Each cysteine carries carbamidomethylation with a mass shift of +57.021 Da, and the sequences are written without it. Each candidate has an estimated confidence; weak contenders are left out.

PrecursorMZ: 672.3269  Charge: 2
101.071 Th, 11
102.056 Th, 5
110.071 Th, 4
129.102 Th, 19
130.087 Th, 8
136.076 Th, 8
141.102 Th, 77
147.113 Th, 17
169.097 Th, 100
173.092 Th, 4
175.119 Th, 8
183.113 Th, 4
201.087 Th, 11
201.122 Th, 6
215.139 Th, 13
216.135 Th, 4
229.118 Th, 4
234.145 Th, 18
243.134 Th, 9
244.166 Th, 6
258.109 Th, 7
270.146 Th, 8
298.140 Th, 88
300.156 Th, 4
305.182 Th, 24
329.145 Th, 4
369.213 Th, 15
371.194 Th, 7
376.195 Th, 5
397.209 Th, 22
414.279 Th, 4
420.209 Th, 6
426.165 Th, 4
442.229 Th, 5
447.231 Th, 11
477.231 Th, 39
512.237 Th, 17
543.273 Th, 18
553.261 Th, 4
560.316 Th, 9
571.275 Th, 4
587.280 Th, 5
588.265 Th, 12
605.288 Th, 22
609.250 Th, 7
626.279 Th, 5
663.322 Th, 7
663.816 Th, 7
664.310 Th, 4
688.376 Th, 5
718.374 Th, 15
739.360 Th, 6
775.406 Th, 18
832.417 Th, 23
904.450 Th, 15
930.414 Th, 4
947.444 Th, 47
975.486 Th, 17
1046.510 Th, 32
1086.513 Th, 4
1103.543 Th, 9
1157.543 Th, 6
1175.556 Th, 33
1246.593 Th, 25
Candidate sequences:
1. PAEVDNLQGDASK, probability 99%
PTMs: none
Calculated mass: 1342.6365 Da
Explained intensity: 80%
Cleavages seen: 12 of 12
Protein: GDP-mannose 4,6 dehydratase 2 (MUR1, P93031)
Residues: 315-327
Protein's organism: Arabidopsis thaliana
Measured neutral mass: 1342.639 Da
Residues the ladder does not order: none
Interpreted peaks: 147.11 is y_1+ +K | 234.15 is y_2+ +S | 305.18 is y_3+ +A | 420.21 is y_4+ +D | 477.23 is y_5+ +G | 605.29 is y_6+ +Q | 718.37 is y_7+ +L | 832.42 is y_8+ +N | 947.44 is y_9+ +D | 1046.51 is y_10+ +V | 1175.56 is y_11+ +E | 1246.59 is y_12+ +A | 169.10 is b_2+ +PA | 298.14 is b_3+ +E | 397.21 is b_4+ +V | 512.24 is b_5+ +D | 626.28 is b_6+ +N | 739.36 is b_7+ +L | 129.10 is y_1-H2O+ | 130.09 is y_1-NH3+ | 216.14 is y_2-H2O+ | 587.28 is y_6-H2O+ | 588.27 is y_6-NH3+ | 930.41 is y_9-NH3+ | 1157.54 is y_11-H2O+ | 609.25 is b_6-NH3+ | 141.10 is a_2+ | 270.15 is a_3+ | 369.21 is a_4+ | 663.32 is precursor-H2O++ | 663.82 is precursor-NH3++ | 173.09 is internal-AE-CO | 201.09 is internal-AE | 201.12 is internal-EV-CO | 229.12 is internal-EV | 300.16 is internal-AEV | 329.15 is internal-VDN | 442.23 is internal-VDNL | 101.07 is imm Q | 102.06 is imm E

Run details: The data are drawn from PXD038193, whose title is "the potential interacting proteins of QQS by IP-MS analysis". The material is from Arabidopsis thaliana. Recorded for this sample: material: anthers; time: flower stage 12-15; genotype: wild type; extract: anti-FLAG immunoprecipitation. Enzyme used for proteolysis: trypsin. Note that the data were acquired on LTQ with HCD fragmentation.